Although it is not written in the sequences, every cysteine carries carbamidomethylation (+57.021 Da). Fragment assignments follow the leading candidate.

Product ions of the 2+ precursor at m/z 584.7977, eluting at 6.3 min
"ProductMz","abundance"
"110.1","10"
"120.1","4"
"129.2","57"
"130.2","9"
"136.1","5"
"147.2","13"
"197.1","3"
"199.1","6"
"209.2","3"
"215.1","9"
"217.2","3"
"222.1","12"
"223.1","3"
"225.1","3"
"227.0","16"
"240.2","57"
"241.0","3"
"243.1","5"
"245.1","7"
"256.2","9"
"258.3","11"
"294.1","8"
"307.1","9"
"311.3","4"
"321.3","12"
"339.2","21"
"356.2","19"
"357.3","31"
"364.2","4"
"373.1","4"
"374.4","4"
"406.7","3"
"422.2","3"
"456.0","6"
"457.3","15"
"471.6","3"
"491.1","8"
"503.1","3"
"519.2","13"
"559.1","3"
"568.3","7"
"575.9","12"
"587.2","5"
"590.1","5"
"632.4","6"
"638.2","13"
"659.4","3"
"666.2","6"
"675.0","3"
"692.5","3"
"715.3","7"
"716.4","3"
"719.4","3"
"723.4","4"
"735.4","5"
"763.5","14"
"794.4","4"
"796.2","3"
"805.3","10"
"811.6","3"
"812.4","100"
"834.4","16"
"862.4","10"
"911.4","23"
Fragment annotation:
| m/z | ion |
|---|---|
| 147.2 | y1+ |
| 457.3 | y3+ |
| 715.3 | y5+ |
| 812.4 | y6+ |
| 406.7 | y6++ |
| 911.4 | y7+ |
| 258.3 | b2+ |
| 357.3 | b3+ |
| 129.2 | y1-H2O+ |
| 568.3 | y4-H2O+ |
| 794.4 | y6-H2O+ |
| 240.2 | b2-H2O+ |
| 339.2 | b3-H2O+ |
| 575.9 | parent-H2O++ |
| 120.1 | F immonium |
| 136.1 | Y immonium |
| 716.4 | y5+ isotope |
Putative peptide: EKVPEEYFK - 98%
PTMs: none
Formula: C55H81N11O17
Bond coverage: 5 of 8
Observed mass: 1167.581 Da
Residues whose order the peaks leave open: E1-K2, Y7-F8

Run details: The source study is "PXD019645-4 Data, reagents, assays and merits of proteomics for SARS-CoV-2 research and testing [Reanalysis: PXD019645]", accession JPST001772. The proteins had been digested by trypsin. MS used: Orbitrap Fusion Lumos. Fragment masses are of low resolution, good to about 0.5 m/z.